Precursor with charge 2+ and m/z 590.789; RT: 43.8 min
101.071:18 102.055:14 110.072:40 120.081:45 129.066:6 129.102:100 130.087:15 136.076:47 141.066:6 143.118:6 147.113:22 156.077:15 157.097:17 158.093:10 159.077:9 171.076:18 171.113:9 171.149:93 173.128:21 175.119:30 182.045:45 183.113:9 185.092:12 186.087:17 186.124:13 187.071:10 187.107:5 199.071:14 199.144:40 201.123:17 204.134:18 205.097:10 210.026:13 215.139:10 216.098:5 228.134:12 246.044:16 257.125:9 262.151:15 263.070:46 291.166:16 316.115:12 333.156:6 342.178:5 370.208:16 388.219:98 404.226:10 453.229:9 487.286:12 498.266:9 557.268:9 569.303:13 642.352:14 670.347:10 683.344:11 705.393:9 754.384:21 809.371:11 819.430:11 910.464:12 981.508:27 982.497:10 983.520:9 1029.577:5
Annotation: immonium F 120.081; y1-H2O 129.102; y1-NH3 130.087; y1 147.113; y2-H2O 186.124; y2-NH3 187.107; b2-CH4SO 199.071; y2 204.134; b2-NH3 246.044; b2 263.070; y3 291.166; int. NAF 333.156; y4-H2O 370.208; y4 388.219; y5 487.286; y7 705.393; y8 819.430
Possible identities: {"N[+0.9840]M[+15.9949]VNAFVPSGK": "99%"}
Matched intensity: 37%
Backbone bonds with an ion: 8 of 10
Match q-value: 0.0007

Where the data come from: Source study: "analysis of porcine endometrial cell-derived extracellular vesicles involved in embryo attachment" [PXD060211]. Sample organism: Sus scrofa domesticus. Sample details: strain: primary endometrial cells; material: extracellular vesicles from cell culture medium; medium: DMEM without fetal bovine serum. Digest: trypsin. Data were collected on Q Exactive.